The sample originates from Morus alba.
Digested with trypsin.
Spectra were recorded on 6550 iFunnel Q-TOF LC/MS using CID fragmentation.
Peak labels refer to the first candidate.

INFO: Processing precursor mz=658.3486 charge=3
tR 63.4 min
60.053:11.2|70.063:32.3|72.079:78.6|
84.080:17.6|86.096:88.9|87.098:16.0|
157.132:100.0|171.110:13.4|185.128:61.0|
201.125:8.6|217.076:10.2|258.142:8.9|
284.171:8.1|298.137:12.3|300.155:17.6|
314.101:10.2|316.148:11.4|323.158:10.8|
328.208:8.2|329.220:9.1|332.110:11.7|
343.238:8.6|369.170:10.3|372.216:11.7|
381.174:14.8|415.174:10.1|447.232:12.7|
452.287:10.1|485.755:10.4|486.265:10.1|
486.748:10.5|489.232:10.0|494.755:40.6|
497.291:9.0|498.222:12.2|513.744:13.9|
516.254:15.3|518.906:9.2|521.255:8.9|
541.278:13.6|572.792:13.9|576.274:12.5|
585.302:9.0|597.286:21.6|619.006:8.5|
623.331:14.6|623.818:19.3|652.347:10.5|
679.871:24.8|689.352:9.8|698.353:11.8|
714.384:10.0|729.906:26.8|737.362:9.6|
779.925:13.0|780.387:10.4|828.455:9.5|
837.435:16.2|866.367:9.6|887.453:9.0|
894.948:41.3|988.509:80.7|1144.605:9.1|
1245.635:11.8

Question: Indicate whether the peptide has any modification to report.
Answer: No, nothing to report.

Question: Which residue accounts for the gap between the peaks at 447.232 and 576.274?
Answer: Observed 129.042, residue mass 129.043, matched to glutamate (E).

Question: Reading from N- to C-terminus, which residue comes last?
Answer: Lysine [K].

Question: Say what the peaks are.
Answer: 70.063: imm(P); 72.079: imm(V); 84.080: imm(K-NH3); 86.096: imm(L/I); 87.098: imm(L/I) M+1; 157.132: a2; 185.128: b2; 258.142: internal-TGV; 284.171: y2; 298.137: internal-DTV-H2O; 300.155: b3; 316.148: internal-DTV; 415.174: b4; 447.232: y3; 485.755: y8-H2O^2; 494.755: y8^2; 498.222: b5-H2O; 572.792: y10^2; 576.274: y4; 597.286: b6-H2O; 623.331: y11^2; 652.347: parent-H2O^3; 679.871: y12^2; 689.352: y5; 779.925: y14^2; 837.435: y15^2; 894.948: y16^2; 988.509: y8; 1144.605: y10; 1245.635: y11

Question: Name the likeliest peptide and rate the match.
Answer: ALDDTVITGVPTTIEYHK
Confidence in the match: high

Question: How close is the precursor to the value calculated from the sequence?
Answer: Taking 658.3457 as the calculated m/z, the error equals +4.4 ppm.

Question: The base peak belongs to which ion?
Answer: m/z 157.132 represents a2, namely the first 2 residues (AL), charge 1+, minus CO.